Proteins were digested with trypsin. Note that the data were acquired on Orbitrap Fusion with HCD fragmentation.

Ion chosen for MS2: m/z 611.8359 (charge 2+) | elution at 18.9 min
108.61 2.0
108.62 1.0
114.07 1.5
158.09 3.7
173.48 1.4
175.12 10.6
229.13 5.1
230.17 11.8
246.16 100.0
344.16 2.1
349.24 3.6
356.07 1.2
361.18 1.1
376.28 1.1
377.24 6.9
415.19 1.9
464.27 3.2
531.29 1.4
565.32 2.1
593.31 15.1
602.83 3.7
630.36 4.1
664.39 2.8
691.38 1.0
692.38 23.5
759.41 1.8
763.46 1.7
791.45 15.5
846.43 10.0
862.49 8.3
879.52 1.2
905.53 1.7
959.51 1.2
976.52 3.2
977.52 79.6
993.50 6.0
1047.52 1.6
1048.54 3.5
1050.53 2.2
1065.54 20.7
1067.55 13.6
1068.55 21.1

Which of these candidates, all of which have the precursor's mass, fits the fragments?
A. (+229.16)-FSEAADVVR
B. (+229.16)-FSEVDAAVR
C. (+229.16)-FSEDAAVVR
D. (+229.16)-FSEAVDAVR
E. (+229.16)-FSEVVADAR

E, namely (+229.16)-FSEVVADAR.

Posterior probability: 0.99
Peaks accounted for:
ion	m/z
y1	175.12
y2	246.16
y3	361.18
y5	531.29
y6	630.36
y7	759.41
y8	846.43
b1	377.24
b2	464.27
b3	593.31
b4	692.38
b5	791.45
b6	862.49
b7	977.52
b8	1048.54
y1-NH3	158.09
y2-NH3	229.13
y3-NH3	344.16
y4-NH3	415.19
b7-H2O	959.51
a1	349.24
a3	565.32
a4	664.39
a5	763.46
precursor-H2O++	602.83
whole tag	230.17